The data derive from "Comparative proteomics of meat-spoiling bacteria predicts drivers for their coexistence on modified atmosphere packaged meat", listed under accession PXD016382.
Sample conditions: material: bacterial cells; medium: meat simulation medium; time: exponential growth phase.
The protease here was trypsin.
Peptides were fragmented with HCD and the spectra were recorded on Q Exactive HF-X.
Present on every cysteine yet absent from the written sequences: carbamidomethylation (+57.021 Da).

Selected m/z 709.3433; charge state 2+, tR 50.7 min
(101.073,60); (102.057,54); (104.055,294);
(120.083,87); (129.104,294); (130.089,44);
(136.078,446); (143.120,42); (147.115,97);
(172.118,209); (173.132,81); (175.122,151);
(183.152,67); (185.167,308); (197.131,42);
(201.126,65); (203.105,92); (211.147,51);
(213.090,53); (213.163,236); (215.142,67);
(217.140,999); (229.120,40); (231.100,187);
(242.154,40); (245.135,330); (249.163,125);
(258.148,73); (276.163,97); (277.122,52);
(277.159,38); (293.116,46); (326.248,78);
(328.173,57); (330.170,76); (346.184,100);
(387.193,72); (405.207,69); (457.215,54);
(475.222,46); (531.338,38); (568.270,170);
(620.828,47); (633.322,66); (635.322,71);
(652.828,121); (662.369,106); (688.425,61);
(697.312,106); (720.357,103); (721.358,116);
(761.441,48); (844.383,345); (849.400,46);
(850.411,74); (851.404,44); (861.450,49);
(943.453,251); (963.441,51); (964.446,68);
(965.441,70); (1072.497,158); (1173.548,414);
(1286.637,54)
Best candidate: MLTEVFEYEEK
Est. probability: 99%
Mods: none; Formula: C64H96N12O22S; Mass error: +16.8 ppm; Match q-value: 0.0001; Precursor neutral mass: 1416.672 Da; Residues whose order the peaks leave open: none
Annotation:
(101.073,60) (?); (102.057,54) (E immonium); (104.055,294) (M immonium);
(120.083,87) (F immonium); (129.104,294) (y1-H2O); (130.089,44) (y1-NH3);
(136.078,446) (Y immonium); (143.120,42) (?); (147.115,97) (y1);
(172.118,209) (?); (173.132,81) (?); (175.122,151) (?);
(183.152,67) (?); (185.167,308) (?); (197.131,42) (int. LT-H2O);
(201.126,65) (int. EV-CO); (203.105,92) (int. TE-CO); (211.147,51) (?);
(213.090,53) (int. TE-H2O); (213.163,236) (?); (215.142,67) (int. LT);
(217.140,999) (a2); (229.120,40) (int. EV); (231.100,187) (int. TE);
(242.154,40) (?); (245.135,330) (b2); (249.163,125) (?);
(258.148,73) (y2-H2O); (276.163,97) (y2); (277.122,52) (int. FE);
(277.159,38) (?); (293.116,46) (int. EY); (326.248,78) (?);
(328.173,57) (b3-H2O); (330.170,76) (int. TEV); (346.184,100) (b3);
(387.193,72) (y3-H2O); (405.207,69) (y3); (457.215,54) (b4-H2O);
(475.222,46) (?); (531.338,38) (?); (568.270,170) (y4);
(620.828,47) (?); (633.322,66) (?); (635.322,71) (?);
(652.828,121) (?); (662.369,106) (?); (688.425,61) (?);
(697.312,106) (y5); (720.357,103) (?); (721.358,116) (?);
(761.441,48) (?); (844.383,345) (y6); (849.400,46) (?);
(850.411,74) (b7); (851.404,44) (?); (861.450,49) (?);
(943.453,251) (y7); (963.441,51) (?); (964.446,68) (?);
(965.441,70) (?); (1072.497,158) (y8); (1173.548,414) (y9);
(1286.637,54) (y10)